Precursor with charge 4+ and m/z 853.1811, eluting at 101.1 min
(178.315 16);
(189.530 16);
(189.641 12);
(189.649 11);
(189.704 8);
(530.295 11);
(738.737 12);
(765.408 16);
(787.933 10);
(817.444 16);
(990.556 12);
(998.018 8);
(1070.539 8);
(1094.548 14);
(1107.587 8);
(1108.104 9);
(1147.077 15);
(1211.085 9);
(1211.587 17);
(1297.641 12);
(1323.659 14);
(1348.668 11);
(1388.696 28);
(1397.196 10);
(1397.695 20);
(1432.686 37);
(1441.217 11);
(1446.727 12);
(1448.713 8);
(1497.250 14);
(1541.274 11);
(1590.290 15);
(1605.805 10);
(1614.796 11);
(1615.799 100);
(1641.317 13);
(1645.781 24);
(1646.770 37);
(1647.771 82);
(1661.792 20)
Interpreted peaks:
- 530.295: c5
- 765.408: z6
- 817.444: c8
- 990.556: z8
- 1070.539: z29(3+)
- 1147.077: z20(2+)
- 1211.085: c23(2+)
- 1211.587: c23(2+)+i
- 1297.641: z23(2+)
- 1323.659: c25(2+)
- 1397.196: c26(2+)
- 1397.695: z25(2+)
- 1441.217: z26(2+)
- 1446.727: c27(2+)
- 1497.250: c28(2+)
- 1541.274: z28(2+)
- 1590.290: c29(2+)
Suggested sequence: SPQTVSVTAETDTVFPC(+57.02)EATGKPKPFVTWTK 90%
PTMs: carbamidomethylation on C17
Mass error: +1.2 ppm
Explained intensity: 31%
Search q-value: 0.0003
Protein: Matrix-remodeling-associated protein 5 (MXRA5, Q9NR99)
Protein positions: 1859-1889
Observed mass: 3408.695 Da
Stretches of unproven order: S1-P2, T4-V5, V7-T8, A9-T11, D12-P23, K24-P25, T30-K31

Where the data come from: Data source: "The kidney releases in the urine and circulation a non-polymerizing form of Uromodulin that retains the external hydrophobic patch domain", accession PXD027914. The biological source of the sample is Homo sapiens. Conditions of this sample: method: Orbitrap Fusion Lumos, trypsin digest, EThcD. Proteins were digested with trypsin. Dissociation method: EThcD.